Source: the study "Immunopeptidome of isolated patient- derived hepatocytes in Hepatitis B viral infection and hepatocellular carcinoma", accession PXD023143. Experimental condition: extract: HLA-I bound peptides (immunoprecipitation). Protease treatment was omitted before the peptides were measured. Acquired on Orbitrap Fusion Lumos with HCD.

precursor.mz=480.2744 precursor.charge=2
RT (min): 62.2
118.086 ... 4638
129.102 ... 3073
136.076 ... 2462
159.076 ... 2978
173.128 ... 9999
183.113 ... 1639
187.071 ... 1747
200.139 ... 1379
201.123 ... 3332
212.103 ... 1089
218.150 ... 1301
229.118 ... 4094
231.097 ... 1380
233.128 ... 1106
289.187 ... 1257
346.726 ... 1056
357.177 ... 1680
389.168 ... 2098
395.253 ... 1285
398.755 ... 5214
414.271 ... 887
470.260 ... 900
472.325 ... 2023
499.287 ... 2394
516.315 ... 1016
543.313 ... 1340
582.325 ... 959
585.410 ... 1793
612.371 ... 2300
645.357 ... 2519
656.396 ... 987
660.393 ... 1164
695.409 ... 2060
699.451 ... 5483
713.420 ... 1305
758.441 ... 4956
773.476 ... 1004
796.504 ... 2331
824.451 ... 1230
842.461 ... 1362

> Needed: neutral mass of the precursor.
958.534 Da [(m/z − 1.00728) × 2].

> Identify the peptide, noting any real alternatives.
DALKAITEV
P(correct): 99%

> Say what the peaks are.
ion	m/z
y(1)+	118.086
y(6)+	660.393
y(7)+	773.476
b(2)+	187.071
b(5)+	499.287
b(6)+	612.371
b(7)+	713.420
b(8)+	842.461
y(2)-H2O+	229.118
b(7)-H2O+	695.409
b(8)-H2O+	824.451
a(2)+	159.076
internal-KAIT	414.271

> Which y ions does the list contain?
y1, y6 and y7.

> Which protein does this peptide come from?
FERM, ARHGEF and pleckstrin domain-containing protein 2 (FARP2, O94887), residues 711 to 719.

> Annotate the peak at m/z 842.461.
That peak, m/z 842.461, is b(8)+: the first 8 residues (DALKAITE), charge 1+.

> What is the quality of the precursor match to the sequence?
Against the calculated m/z of 480.2740, the error is +0.8 ppm.